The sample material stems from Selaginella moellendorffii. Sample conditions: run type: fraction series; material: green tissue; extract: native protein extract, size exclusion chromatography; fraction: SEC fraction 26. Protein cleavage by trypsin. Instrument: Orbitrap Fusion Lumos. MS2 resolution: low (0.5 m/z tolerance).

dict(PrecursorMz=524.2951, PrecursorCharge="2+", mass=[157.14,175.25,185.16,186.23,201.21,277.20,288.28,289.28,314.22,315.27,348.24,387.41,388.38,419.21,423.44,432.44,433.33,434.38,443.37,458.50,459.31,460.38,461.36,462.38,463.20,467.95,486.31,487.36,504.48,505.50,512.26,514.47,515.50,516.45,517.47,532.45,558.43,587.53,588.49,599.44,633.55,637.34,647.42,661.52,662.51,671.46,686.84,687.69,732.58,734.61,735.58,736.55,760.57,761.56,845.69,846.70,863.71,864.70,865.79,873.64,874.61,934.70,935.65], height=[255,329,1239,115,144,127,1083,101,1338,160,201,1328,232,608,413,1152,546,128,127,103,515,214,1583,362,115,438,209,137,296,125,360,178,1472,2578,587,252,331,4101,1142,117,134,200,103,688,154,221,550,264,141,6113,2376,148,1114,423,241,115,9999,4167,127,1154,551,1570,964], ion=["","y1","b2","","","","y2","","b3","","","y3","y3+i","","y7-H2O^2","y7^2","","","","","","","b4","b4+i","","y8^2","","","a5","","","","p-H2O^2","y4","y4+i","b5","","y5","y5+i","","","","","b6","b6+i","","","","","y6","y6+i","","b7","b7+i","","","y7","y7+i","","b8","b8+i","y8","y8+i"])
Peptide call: IAEFAEVIR (confident, 99%)
PTMs: none
Chemical formula: C48H78N12O14
Calculated mass: 1046.5760 Da
Error: -0.4 ppm
Explained intensity: 87%
Backbone bonds with an ion: 8 of 8
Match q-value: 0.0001
Taxon: Selaginella moellendorffii
Order not shown by the fragments: none